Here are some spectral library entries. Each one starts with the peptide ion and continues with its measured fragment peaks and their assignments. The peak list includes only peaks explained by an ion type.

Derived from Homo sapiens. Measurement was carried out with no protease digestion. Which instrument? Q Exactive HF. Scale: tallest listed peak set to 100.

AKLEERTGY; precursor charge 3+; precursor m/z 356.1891
84.082[21%] = immonium K-NH3
86.097[25%] = immonium L/I
92.059[5%] = b2-NH3^2+
102.055[5%] = immonium E
136.076[100%] = immonium Y
182.082[22%] = y1
200.140[13%] = b2
239.104[7%] = y2
295.214[5%] = b3-H2O
496.253[9%] = y4
528.279[6%] = int. LEER
625.296[12%] = y5
727.410[8%] = b6
754.336[7%] = y6
885.476[18%] = b8
977.498[9%] = y8-H2O
995.516[13%] = y8
Estimated probability: 99%

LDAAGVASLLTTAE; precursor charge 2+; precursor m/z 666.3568
102.056[25%] = immonium E
130.050[25%] = y1-H2O
148.061[100%] = y1
201.124[43%] = a2
219.098[92%] = y2
229.119[64%] = b2
300.155[45%] = b3
320.146[21%] = y3
421.194[21%] = y4
527.282[27%] = b6
780.424[50%] = b9-H2O
798.436[41%] = b9
994.550[23%] = b11-H2O
Estimated probability: 99%

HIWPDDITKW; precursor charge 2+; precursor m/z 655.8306
110.072[41%] = immonium H
159.092[7%] = immonium W
223.156[100%] = a2
230.151[31%] = int. TK
251.151[85%] = b2
328.115[10%] = int. PDD
333.193[23%] = y2
419.220[31%] = b3-H2O
434.240[9%] = y3
437.230[30%] = b3
441.200[6%] = int. PDDI
670.341[9%] = int. PDDITK
764.336[31%] = b6
856.420[31%] = y7-H2O
874.429[32%] = y7
877.424[28%] = b7
960.459[15%] = b8-H2O
978.464[23%] = b8
1060.511[82%] = y8
Estimated probability: 99%